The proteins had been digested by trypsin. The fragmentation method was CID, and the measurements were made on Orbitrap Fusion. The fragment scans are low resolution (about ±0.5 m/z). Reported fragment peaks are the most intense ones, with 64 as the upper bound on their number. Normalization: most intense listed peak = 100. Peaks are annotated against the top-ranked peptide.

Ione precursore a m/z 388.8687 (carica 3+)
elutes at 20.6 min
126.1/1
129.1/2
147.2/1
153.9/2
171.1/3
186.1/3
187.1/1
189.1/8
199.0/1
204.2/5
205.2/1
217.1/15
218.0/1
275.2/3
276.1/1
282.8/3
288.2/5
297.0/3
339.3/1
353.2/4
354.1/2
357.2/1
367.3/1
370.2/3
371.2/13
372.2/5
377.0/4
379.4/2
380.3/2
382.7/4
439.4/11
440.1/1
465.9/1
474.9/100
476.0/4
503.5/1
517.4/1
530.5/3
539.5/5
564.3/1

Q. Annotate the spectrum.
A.
a2	189.1
b2	217.1
y4^2	282.8
b3	288.2
y6^2	382.7
y7^2	439.4
y8^2	474.9
y9^2	539.5

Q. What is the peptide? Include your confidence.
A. SEALSIHHDR
Posterior probability: 99%
Runners-up: -